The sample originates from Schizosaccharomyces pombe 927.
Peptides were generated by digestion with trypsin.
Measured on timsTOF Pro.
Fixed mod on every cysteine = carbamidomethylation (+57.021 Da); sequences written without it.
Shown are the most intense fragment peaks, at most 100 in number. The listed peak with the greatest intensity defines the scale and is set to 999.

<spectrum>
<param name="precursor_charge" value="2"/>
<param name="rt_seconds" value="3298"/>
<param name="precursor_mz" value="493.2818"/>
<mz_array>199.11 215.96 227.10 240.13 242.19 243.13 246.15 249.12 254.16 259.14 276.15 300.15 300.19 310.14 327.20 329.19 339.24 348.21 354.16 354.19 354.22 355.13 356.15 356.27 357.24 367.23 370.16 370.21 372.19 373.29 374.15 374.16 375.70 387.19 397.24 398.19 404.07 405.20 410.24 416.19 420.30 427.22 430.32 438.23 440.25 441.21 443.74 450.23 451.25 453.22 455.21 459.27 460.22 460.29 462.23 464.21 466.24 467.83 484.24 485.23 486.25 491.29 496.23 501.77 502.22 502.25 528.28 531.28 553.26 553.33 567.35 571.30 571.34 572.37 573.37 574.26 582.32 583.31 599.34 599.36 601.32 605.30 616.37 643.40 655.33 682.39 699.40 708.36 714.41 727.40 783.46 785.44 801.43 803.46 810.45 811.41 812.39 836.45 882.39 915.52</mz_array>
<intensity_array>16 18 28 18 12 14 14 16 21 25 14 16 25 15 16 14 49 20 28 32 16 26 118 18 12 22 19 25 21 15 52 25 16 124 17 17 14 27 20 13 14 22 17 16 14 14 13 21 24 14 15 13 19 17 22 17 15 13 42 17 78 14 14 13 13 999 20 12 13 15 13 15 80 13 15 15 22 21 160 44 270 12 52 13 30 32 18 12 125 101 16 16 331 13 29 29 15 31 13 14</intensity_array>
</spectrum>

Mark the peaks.
y2 at 276.15 | y3 at 405.20 | y4 at 502.25 | y5 at 601.32 | y6 at 714.41 | y7 at 801.43 | y3-H2O at 387.19 | y4-H2O at 484.24 | y4-NH3 at 485.23 | y5-H2O at 583.31 | b4-H2O at 367.23 | PE-CO internal at 199.11 | PE internal at 227.10 | SIV internal at 300.19 | PEE internal at 356.15 | SIVP internal at 397.24 | VPEE internal at 455.21

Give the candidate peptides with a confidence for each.
1) ALSIVPEEK	confident, 99%

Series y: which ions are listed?
y2, y3, y4, y5, y6 and y7.

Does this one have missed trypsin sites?
No missed cleavages.

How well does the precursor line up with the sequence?
The deviation from the calculated m/z of 493.2819 is -0.1 ppm.